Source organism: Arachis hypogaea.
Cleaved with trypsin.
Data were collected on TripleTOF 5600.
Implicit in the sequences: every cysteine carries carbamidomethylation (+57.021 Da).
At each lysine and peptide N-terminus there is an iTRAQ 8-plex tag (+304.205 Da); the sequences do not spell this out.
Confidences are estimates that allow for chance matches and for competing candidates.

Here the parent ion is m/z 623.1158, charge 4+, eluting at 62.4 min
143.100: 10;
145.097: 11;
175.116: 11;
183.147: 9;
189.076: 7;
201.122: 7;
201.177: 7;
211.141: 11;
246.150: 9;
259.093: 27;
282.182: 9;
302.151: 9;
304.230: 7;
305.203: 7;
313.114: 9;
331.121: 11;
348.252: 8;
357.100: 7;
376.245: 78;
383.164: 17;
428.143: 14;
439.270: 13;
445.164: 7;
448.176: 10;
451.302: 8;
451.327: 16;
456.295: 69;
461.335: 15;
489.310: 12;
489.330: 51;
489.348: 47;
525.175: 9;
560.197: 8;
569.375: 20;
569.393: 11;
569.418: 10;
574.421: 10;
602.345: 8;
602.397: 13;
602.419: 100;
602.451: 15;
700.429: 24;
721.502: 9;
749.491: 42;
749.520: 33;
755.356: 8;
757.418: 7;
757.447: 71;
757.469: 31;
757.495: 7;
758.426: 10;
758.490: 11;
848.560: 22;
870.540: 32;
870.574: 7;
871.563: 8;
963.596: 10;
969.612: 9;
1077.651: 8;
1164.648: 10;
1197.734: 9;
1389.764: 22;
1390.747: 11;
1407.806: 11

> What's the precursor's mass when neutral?
Result 2488.434 Da; calc: (m/z − 1.00728) × 4.

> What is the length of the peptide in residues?
It contains 21 residues.

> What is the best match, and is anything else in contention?
ALLFVDNSGADIVLGMLPLAR (high)

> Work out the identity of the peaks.
175.116 [y1] | 456.295 [y4] | 569.375 [y5] | 700.429 [y6] | 757.447 [y7] | 870.540 [y8] | 376.245 [b1] | 489.330 [b2] | 602.419 [b3] | 749.491 [b4] | 848.560 [b5] | 963.596 [b6] | 1164.648 [b8] | 439.270 [y4-NH3] | 348.252 [a1] | 461.335 [a2] | 574.421 [a3] | 282.182 [internal PLA]

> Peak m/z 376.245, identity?
The ion at m/z 376.245 is b1, corresponding to the first residue (A), charge 1+.

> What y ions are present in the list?
y1, y4, y5, y6, y7 and y8.

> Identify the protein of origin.
Pantothenate kinase 2 (Ahy_B10g105304, A0A444X7N7), residues 768 to 788 (not unique: other genes encoding it, 3).